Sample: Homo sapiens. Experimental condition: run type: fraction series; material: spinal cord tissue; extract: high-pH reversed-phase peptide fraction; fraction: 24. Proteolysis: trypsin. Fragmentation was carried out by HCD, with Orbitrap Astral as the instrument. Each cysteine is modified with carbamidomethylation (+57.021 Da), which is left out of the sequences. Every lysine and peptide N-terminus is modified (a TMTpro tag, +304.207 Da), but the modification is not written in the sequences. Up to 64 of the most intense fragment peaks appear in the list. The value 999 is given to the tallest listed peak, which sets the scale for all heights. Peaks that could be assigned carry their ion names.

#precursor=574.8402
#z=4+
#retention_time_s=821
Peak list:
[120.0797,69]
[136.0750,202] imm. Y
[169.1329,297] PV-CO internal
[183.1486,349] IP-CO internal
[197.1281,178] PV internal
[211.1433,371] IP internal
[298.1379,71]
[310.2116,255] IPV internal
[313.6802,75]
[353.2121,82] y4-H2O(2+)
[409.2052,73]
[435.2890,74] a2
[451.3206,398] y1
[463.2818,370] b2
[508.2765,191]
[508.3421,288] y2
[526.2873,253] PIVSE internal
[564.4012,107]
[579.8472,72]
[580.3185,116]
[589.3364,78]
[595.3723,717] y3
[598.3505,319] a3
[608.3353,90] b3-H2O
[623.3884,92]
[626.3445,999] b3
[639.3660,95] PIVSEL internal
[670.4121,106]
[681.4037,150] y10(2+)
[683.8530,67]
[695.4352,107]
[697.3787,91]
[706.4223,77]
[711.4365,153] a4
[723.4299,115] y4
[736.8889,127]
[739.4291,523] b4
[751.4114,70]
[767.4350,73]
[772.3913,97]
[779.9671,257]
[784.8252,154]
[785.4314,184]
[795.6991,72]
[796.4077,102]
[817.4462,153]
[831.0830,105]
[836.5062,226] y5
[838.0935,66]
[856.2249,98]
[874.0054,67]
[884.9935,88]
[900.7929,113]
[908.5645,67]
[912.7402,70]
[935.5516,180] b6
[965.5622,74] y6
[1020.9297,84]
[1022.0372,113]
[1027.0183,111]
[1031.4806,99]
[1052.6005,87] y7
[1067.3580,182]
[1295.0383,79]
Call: GTYIPVPIVSELQSGK (99%)
Modified residues: only the fixed ones | Elemental formula: C93[13C]14H176N20[15N]4O30 | Calculated mass: 2295.3335 Da | Precursor error: -0.8 ppm | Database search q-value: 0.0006 | Protein's organism: Homo sapiens | Precursor neutral mass: 2295.332 Da